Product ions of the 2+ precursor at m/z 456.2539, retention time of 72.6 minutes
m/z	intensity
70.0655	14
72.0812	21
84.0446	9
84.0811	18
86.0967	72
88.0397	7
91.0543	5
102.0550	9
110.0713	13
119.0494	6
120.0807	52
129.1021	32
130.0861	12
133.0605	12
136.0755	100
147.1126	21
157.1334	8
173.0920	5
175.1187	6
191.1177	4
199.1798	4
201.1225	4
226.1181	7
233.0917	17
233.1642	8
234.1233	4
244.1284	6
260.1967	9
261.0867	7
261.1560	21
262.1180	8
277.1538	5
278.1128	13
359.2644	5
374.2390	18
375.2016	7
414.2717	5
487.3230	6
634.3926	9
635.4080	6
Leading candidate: YNFILNK, 0.99
Modifications: none | Molecular formula: C44H66N10O11 | Explained intensity: 68%
Annotation:
m/z 84.0811: immonium K-NH3
m/z 86.0967: immonium L/I
m/z 120.0807: immonium F
m/z 129.1021: y1-H2O
m/z 130.0861: y1-NH3
m/z 136.0755: immonium Y
m/z 147.1126: y1
m/z 234.1233: internal-NF-CO
m/z 244.1284: y2-NH3
m/z 261.0867: b2-NH3
m/z 261.1560: y2
m/z 262.1180: internal-NF
m/z 278.1128: b2
m/z 374.2390: y3
m/z 375.2016: internal-NFI
m/z 487.3230: y4
m/z 634.3926: y5

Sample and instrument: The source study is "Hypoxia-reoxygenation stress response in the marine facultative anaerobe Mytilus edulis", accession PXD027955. Sample: Mytilus edulis. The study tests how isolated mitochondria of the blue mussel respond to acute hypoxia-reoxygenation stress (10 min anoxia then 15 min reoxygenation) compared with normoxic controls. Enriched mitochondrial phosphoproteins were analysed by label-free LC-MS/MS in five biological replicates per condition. Sample details: material: digestive gland mitochondria; extract: phosphoprotein enrichment; treatment: normoxic control. The proteins had been digested by trypsin. Data acquired on Q Exactive.